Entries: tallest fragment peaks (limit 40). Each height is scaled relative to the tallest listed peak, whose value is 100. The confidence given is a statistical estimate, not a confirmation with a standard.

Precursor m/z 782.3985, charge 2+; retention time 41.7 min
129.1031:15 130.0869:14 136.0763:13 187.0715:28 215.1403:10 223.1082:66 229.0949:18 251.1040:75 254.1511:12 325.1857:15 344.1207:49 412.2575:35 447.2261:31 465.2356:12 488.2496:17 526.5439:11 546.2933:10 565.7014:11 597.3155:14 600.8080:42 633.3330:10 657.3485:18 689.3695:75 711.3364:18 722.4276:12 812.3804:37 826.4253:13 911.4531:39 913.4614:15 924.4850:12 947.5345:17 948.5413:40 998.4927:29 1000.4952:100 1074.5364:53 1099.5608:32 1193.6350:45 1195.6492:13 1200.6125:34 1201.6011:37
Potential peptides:
1. SYLTVSSHPNSLMK | 99%
Calculated monoisotopic mass: 1562.7763 Da; Precursor error: +3.9 ppm; Cleavages seen: 7 of 13; From protein: Serine/threonine-protein kinase PLK1 (PLK1, P53350); Residues: 461-474; Residues the ladder does not order: S1-Y2, P9-K14
Marked peaks:
689.3695	y6
826.4253	y7
913.4614	y8
1000.4952	y9
1099.5608	y10
1200.6125	y11
600.8080	y11++
657.3485	y12++
251.1040	b2
465.2356	b4
129.1031	y1-H2O
130.0869	y1-NH3
447.2261	b4-H2O
546.2933	b5-H2O
633.3330	b6-H2O
223.1082	a2
215.1403	int LT
136.0763	imm Y

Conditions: Sample organism: Homo sapiens. Which fragmentation method? HCD.